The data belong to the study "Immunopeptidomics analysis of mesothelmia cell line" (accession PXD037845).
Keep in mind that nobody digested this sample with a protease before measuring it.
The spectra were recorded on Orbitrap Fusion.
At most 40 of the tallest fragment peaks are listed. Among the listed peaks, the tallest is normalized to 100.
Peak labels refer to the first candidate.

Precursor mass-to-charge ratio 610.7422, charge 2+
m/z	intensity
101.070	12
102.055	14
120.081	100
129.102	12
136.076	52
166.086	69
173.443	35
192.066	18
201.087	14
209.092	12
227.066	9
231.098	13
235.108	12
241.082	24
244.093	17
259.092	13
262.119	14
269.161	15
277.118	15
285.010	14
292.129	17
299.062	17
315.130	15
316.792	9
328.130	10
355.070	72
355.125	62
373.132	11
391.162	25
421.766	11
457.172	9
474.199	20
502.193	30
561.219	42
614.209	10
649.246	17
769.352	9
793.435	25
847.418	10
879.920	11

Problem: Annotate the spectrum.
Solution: Imm-Q at 101.070, a1 at 102.055, Imm-F at 120.081, Imm-Y at 136.076, y1 at 166.086, a2 at 231.098, b2-H2O at 241.082, int(EN) at 244.093, b2 at 259.092, int(NF) at 262.119, int(FE) at 277.118, int(YQ) at 292.129, b3-H2O at 355.125, b3 at 373.132, y3-H2O at 391.162, b4-H2O at 502.193, b5 at 649.246

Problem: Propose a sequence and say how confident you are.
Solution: EENFEYQDF 0.98

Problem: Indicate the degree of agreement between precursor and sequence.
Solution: The m/z should be 610.7408 in theory, so the error is +2.4 ppm.

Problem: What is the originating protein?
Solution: Kinesin-like protein KIF14 (KIF14, Q15058), residues 1485 to 1493.

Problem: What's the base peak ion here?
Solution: m/z 120.081, ion Imm-F, the immonium ion of phenylalanine.

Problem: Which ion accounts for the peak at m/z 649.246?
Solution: m/z 649.246 is due to b5, that is, the first 5 residues (EENFE), charge 1+.